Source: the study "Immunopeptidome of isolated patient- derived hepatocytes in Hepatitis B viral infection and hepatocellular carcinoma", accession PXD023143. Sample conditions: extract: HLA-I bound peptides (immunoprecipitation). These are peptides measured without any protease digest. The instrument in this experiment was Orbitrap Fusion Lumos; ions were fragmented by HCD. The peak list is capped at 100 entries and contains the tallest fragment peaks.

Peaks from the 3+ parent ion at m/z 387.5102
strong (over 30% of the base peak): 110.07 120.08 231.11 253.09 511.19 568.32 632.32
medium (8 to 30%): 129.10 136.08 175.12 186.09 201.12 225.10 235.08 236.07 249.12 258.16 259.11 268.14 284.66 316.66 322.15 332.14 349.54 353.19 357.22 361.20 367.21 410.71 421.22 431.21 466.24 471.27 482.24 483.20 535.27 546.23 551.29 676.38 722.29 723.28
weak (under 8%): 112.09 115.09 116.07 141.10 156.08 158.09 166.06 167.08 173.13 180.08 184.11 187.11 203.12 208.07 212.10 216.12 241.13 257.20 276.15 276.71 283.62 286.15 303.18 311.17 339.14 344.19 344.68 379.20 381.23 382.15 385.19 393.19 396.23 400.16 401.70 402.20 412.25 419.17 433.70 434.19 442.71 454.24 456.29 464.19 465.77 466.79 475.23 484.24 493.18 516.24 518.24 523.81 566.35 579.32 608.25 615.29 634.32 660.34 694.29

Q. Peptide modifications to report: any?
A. Yes, as follows: oxidation on M8.

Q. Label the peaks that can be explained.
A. Imm-H (110.07); Imm-R-NH3 (112.09); Imm-F (120.08); y1-NH3 (158.09); y1 (175.12); a2 (249.12); y2-CH4SO (258.16); b2-H2O (259.11); y5-CH4SO++ (284.66); int. PNV (311.17); y5++ (316.66); y2 (322.15); y6-CH4SO++ (353.19); y3-CH4SO (357.22); y6++ (385.19); int. FDH (400.16); y7-CH4SO++ (410.71); y3 (421.22); y7-H2O++ (433.70); y7-NH3++ (434.19); y7++ (442.71); int. DHPN (464.19); y4-CH4SO (471.27); y8-CH4SO++ (484.24); b4-H2O (511.19); y8++ (516.24); y4-NH3 (518.24); y4 (535.27); y5-CH4SO (568.32); b5-H2O (608.25); y5-NH3 (615.29); y5 (632.32); b6-H2O (722.29); b6-NH3 (723.28)

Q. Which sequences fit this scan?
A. EFDHPNVM(+15.99)R
Match probability: 99%

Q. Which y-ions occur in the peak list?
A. y1, y2, y3, y4, y5, y6, y7 and y8.